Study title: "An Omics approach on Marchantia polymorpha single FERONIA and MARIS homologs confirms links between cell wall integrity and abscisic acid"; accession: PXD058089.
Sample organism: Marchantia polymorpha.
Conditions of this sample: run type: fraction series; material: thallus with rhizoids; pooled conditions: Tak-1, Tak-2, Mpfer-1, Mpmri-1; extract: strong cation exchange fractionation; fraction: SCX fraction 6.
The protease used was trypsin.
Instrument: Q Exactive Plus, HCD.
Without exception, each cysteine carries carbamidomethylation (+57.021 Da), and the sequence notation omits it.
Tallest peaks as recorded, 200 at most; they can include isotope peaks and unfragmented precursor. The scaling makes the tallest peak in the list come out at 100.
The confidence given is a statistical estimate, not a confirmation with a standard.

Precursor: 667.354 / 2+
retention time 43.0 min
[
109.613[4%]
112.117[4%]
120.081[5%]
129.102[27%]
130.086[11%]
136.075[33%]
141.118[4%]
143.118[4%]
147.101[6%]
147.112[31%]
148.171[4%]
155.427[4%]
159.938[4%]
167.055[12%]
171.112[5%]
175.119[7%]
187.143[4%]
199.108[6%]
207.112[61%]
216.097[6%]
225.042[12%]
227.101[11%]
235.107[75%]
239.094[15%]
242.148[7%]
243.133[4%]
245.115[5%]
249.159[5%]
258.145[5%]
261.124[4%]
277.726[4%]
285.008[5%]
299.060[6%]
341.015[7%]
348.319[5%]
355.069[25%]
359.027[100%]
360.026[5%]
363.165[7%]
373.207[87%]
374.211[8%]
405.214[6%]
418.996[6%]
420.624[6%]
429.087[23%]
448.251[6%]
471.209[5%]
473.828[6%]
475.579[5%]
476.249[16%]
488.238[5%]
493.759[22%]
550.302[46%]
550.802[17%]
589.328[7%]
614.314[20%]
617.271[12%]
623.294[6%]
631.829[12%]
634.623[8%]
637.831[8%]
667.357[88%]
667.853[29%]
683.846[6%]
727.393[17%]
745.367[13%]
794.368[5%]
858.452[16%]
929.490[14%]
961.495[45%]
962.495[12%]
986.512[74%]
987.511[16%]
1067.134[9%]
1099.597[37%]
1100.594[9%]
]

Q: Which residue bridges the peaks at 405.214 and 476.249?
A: The match is alanine (A): gap 71.035, residue mass 71.037.

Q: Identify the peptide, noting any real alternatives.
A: AYIGALKEDPEK - 0.99

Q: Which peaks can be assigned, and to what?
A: 129.102 y1-18, 130.086 y1-17, 136.075 imm Y, 143.118 internal IG-28, 147.112 y1, 171.112 internal IG, 199.108 internal PE-28, 207.112 a2, 227.101 internal PE, 235.107 b2, 242.148 internal IGA, 258.145 y2-18, 373.207 y3, 374.211 y3 iso1, 405.214 b4, 448.251 a5, 471.209 y4-17, 476.249 b5, 488.238 y4, 493.759 y9^2+, 550.302 y10^2+, 550.802 y10^2+ iso1, 589.328 b6, 617.271 y5, 631.829 y11^2+, 745.367 y6, 858.452 y7, 929.490 y8, 961.495 b9, 962.495 b9 iso1, 986.512 y9, 987.511 y9 iso1, 1099.597 y10, 1100.594 y10 iso1

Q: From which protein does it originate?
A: Uncharacterized protein (AXG93_2912s1050, A0A176WIU7), residues 150 to 161 (other genes whose proteins hold it: 1).

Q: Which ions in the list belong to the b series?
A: b2, b4, b5, b6 and b9.